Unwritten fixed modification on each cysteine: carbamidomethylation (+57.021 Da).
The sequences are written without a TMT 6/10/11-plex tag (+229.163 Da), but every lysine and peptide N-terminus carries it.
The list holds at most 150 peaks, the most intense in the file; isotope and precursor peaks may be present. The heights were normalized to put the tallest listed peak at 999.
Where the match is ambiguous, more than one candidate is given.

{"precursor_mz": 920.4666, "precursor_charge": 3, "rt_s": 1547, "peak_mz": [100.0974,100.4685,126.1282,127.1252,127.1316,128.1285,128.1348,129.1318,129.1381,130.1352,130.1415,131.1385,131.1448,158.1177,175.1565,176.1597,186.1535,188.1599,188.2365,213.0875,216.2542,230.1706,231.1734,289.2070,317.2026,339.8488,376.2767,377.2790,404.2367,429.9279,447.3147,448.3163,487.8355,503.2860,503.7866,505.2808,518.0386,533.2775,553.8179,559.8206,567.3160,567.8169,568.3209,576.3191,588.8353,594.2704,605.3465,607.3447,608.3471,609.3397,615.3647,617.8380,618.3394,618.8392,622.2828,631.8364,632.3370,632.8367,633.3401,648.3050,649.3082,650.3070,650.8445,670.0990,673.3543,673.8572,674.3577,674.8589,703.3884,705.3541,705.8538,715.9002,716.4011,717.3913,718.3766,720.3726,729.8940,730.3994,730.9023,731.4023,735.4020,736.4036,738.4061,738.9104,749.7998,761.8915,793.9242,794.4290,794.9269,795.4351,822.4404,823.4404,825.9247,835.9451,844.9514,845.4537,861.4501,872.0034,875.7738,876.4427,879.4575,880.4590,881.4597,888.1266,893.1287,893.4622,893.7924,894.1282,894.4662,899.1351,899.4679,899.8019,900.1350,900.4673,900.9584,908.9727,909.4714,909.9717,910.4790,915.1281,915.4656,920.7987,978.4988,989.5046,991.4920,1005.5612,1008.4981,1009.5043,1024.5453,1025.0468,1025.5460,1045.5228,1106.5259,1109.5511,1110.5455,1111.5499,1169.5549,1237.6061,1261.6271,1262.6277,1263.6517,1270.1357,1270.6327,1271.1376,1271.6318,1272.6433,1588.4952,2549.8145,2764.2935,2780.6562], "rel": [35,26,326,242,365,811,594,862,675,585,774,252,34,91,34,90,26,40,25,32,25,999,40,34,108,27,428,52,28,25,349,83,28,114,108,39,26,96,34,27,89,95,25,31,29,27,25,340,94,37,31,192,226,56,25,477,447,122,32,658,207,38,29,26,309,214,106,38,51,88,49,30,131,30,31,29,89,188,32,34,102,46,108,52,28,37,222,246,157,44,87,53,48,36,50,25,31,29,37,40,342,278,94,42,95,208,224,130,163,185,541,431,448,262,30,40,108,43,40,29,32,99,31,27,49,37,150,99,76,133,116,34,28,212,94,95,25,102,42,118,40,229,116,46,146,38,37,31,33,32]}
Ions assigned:
376.28 y1 +K
447.31 y2 +A
607.34 y3 +C
735.40 y4 +Q
822.44 y5 +S
879.46 y6 +G
1008.50 y7 +E
1109.55 y8 +T
1237.61 y9 +Q
317.20 b1 +S
404.24 b2 +S
533.28 b3 +E
648.31 b4 +D
1005.56 b5 +K
503.29 b5^2+
567.32 b6^2+ +Q
631.84 b7^2+ +E
705.35 b8^2+ +M[Oxidation]
761.89 b9^2+ +L
825.92 b10^2+ +Q
876.44 b11^2+ +T
717.39 y4-H2O
718.38 y4-NH3
861.45 y6-H2O
289.21 a1
505.28 a3
899.14 precursor-CH4SO^3+
615.36 int(KQE)
730.40 int(EDKQ)
230.17 tag ion
126.13 tag reporter
127.13 tag reporter
127.13 tag reporter
128.13 tag reporter
128.13 tag reporter
129.13 tag reporter
129.14 tag reporter
130.14 tag reporter
130.14 tag reporter
131.14 tag reporter
131.14 tag reporter
231.17 tag ion isotope
377.28 y1 isotope
448.32 y2 isotope
503.79 b5^2+ isotope
567.82 b6^2+ isotope
568.32 b6^2+ 2nd isotope
608.35 y3 isotope
632.34 b7^2+ isotope
632.84 b7^2+ 2nd isotope
633.34 b7^2+ 3rd isotope
649.31 b4 isotope
650.31 b4 2nd isotope
705.85 b8^2+ isotope
731.40 int(EDKQ) isotope
736.40 y4 isotope
823.44 y5 isotope
880.46 y6 isotope
881.46 y6 2nd isotope
899.47 precursor-CH4SO^3+ isotope
899.80 precursor-CH4SO^3+ 2nd isotope
900.14 precursor-CH4SO^3+ 3rd isotope
1009.50 y7 isotope
1110.55 y8 isotope
1111.55 y8 2nd isotope
Top hit: SSEDKQEM[Oxidation]LQTEGSQCAK (almost certain, 99%)
Modifications: oxidation on M8 | Elemental formula: C104[13C]12H194N27[15N]3O42S2 | Calculated mass: 2758.3722 Da | Precursor mass error: +2.1 ppm | Intensity explained: 70% | Bonds covered: 17 of 17 | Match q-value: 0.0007 | Protein match: V-type proton ATPase subunit H (Atp6v1h, Q8BVE3) | Taxon: Mus musculus | Measured neutral mass: 2758.378 Da | Residues the ladder does not order: none

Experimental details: The specimen is from Mus musculus. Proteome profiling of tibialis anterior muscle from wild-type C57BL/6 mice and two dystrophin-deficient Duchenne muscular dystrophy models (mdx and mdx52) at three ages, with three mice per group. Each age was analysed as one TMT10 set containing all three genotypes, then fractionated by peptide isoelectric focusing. Conditions of this sample: strain: C57BL/6 background; material: tibialis anterior muscle; health: mixed: healthy and Duchenne muscular dystrophy models; multiplexed genotypes: wild type, mdx, mdx52 (3 mice each); fraction: IEF fraction 42. Digestion: trypsin. Instrument and fragmentation method: Q Exactive, HCD.